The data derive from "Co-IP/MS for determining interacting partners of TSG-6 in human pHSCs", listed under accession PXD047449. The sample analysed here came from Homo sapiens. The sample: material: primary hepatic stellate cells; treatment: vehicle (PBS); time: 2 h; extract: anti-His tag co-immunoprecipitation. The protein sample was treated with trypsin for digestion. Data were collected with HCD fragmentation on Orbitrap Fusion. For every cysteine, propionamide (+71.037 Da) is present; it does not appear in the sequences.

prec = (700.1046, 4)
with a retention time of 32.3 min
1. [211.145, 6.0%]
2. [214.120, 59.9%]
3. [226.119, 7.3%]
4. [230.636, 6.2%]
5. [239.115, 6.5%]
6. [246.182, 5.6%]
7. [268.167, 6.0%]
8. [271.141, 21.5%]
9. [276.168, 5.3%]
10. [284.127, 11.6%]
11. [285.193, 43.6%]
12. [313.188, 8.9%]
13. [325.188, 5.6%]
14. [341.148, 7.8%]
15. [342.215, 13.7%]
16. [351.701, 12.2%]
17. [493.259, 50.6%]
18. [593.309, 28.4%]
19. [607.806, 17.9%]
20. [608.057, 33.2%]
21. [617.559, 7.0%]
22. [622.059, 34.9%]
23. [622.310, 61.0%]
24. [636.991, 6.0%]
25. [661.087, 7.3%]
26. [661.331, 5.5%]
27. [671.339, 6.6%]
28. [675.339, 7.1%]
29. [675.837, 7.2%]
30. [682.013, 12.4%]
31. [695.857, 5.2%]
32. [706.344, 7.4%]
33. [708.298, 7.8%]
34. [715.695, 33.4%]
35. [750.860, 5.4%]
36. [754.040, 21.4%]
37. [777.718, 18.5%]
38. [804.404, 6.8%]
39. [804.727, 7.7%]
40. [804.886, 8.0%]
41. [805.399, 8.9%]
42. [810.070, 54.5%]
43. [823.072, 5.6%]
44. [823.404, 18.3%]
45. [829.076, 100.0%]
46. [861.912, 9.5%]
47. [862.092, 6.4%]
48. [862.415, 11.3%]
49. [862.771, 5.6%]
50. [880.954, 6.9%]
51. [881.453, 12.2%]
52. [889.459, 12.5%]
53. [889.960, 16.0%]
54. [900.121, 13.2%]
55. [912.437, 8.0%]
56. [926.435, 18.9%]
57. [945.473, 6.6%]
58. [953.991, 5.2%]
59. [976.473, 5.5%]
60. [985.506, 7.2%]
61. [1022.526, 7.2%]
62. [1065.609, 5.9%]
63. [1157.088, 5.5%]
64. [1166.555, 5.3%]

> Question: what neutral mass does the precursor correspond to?
Multiplying (m/z − 1.00728) by 4 gives a neutral mass of 2796.389 Da.

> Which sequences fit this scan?
VGGVGPADTHEPLRPEAEPGELERER
Assignment confidence: 99%
Could also be: none

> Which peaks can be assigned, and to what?
211.15 (PL internal), 214.12 (b3), 226.12 (GPA internal), 230.64 (y3^2), 239.12 (TH internal), 271.14 (GGVG internal), 284.13 (PAD internal), 285.19 (a4), 313.19 (b4), 325.19 (VGPA internal), 341.15 (GPAD internal), 351.70 (y5^2), 493.26 (y8^2), 593.31 (y15^3), 675.34 (y25^4), 682.01 (y17^3), 695.86 (precursor-NH3^4), 706.34 (y12^2), 715.70 (y18^3), 754.04 (y19^3), 777.72 (y20^3), 810.07 (y21^3), 829.08 (y22^3), 862.09 (y23^3), 880.95 (y15-NH3^2), 881.45 (y15-NH3^2 iso1), 889.46 (y15^2), 889.96 (y15^2 iso1), 900.12 (y25^3), 945.47 (y16-NH3^2), 953.99 (y16^2), 985.51 (y8), 1022.53 (y17^2)